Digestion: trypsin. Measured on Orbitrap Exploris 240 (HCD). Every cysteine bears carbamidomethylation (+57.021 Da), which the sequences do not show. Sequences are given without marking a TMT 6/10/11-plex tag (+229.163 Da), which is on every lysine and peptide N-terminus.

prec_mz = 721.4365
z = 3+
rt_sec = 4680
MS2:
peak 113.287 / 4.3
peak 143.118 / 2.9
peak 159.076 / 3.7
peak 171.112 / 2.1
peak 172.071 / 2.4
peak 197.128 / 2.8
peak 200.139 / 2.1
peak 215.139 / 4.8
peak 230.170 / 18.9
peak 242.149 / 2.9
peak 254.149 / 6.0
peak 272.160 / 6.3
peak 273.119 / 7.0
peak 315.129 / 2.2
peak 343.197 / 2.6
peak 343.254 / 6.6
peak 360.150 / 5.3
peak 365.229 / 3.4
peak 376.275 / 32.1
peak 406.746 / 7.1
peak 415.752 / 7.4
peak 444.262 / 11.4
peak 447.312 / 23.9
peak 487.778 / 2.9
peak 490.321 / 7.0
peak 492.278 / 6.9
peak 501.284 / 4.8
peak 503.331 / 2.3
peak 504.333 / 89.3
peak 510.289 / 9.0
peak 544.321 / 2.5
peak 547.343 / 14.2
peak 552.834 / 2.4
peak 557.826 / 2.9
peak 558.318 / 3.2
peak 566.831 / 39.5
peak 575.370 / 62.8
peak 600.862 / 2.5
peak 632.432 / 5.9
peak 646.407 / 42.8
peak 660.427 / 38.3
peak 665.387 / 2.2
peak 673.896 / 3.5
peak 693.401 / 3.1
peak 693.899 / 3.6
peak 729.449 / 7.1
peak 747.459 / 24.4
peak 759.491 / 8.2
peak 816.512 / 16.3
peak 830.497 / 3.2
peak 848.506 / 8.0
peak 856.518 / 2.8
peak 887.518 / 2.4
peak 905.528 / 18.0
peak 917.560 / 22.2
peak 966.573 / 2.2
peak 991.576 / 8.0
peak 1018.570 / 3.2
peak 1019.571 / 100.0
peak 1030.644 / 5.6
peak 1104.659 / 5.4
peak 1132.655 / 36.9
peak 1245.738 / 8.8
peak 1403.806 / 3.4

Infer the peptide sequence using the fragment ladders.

For precursor m/z 721.4365 and charge 3+: neutral mass 2161.288 Da.

Reading the y ions from the C-terminus, with water plus a proton (19.018) as the start:
y1 376.275: +357.257 = K(+229.16)
y2 447.312: +71.037 = A
y3 504.333: +57.021 = G
y4 575.370: +71.037 = A
y5 646.407: +71.037 = A
y6 759.491: +113.084 = L/I
y7 816.512: +57.021 = G
y8 917.560: +101.048 = T
y9 1030.644: +113.084 = L/I
From: last y ion; to: whole peptide (MH+); difference: 1131.65 = residues not identified by this step

From the N-terminus, the b series, with one proton (1.007) as its origin:
b1 343.254: +342.247 = L/I with the terminal +229.16
b2 490.321: +147.067 = F
b3 547.343: +57.022 = G
b4 660.427: +113.084 = L/I
b5 747.459: +87.032 = S
b6 848.506: +101.047 = T
b7 905.528: +57.022 = G
b8 1019.571: +114.043 = N
b9 1132.655: +113.084 = L/I
b10 1245.738: +113.083 = L/I
b12 1403.806: +158.068 = maybe A + S, or G + T; order not shown

LFGISTGNIITGLAAGAK is the matched peptide, and its calculated mass is 2161.288 Da. The mass differences alone cannot distinguish L from I.

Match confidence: 99%
Peak identities:
* 376.275 = y1+
* 447.312 = y2+
* 504.333 = y3+
* 575.370 = y4+
* 646.407 = y5+
* 759.491 = y6+
* 816.512 = y7+
* 917.560 = y8+
* 1030.644 = y9+
* 343.254 = b1+
* 490.321 = b2+
* 547.343 = b3+
* 660.427 = b4+
* 747.459 = b5+
* 848.506 = b6+
* 905.528 = b7+
* 1019.571 = b8+
* 1132.655 = b9+
* 1245.738 = b10+
* 1403.806 = b12+
* 729.449 = b5-H2O+
* 830.497 = b6-H2O+
* 887.518 = b7-H2O+
* 632.432 = a4+
* 991.576 = a8+
* 1104.659 = a9+
* 143.118 = internal GI-CO
* 159.076 = internal TG
* 171.112 = internal GI
* 172.071 = internal GN
* 197.128 = internal IT-H2O
* 215.139 = internal IT
* 242.149 = internal GLA
* 254.149 = internal ITG-H2O
* 272.160 = internal ITG
* 273.119 = internal TGN
* 343.197 = internal TGLA
* 360.150 = internal STGN
* 230.170 = intact tag